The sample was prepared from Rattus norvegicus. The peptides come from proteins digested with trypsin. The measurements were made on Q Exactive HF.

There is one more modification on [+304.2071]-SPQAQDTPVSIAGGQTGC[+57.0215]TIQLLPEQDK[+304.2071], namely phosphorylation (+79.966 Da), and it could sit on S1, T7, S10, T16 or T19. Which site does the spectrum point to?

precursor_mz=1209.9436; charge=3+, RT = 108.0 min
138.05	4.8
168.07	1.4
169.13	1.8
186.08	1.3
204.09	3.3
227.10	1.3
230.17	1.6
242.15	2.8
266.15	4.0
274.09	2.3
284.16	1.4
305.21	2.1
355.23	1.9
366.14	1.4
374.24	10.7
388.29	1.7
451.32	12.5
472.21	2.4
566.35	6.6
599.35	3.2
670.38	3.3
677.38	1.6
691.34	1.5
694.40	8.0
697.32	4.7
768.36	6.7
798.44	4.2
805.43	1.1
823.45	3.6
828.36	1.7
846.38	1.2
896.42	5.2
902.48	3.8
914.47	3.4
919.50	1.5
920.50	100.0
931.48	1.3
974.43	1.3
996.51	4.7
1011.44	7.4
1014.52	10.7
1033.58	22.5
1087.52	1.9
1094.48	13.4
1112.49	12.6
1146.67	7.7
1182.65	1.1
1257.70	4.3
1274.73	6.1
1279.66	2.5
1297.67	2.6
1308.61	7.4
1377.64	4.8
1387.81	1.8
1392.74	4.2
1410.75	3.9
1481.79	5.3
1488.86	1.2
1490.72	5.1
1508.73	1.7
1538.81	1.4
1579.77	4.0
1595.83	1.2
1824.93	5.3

The modification lies on S1, hence [+304.2071]-S[+79.9663]PQAQDTPVSIAGGQTGC[+57.0215]TIQLLPEQDK[+304.2071]. There is a fit between b4 at 768.36, b5 at 896.42 and b6 at 1011.44 and S1, and none between b4 at 768.36, b5 at 896.42 and b6 at 1011.44 and T7. There is a fit between b6 at 1011.44, b7 at 1112.49 and b9 at 1308.61 and S1, and none between b6 at 1011.44, b7 at 1112.49 and b9 at 1308.61 and S10. The site that agrees with b6 at 1011.44, b7 at 1112.49 and b9 at 1308.61 is S1 and not T16.

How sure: confident
Peaks accounted for:
int PE: 227.10
int IQ: 242.15
int PVS-18: 266.15
int PVS: 284.16
whole tag: 305.21
int IQL: 355.23
y1: 451.32
b1: 472.21
y2: 566.35
b3-98: 599.35
b4-98: 670.38
y3-17: 677.38
y3: 694.40
b3: 697.32
b4: 768.36
b5-98: 798.44
y4-18: 805.43
y4: 823.45
b5: 896.42
y5-18: 902.48
y5: 920.50
b6: 1011.44
b7-98: 1014.52
y6: 1033.58
b7-18: 1094.48
b7: 1112.49
y7: 1146.67
y8-17: 1257.70
y8: 1274.73
b10-98: 1297.67
b9: 1308.61
b10-18: 1377.64
y9: 1387.81
b11-98: 1410.75
b12-98: 1481.79
y10: 1488.86
b11-18: 1490.72
b11: 1508.73
b13-98: 1538.81
b12: 1579.77
b14-98: 1595.83
b16-98: 1824.93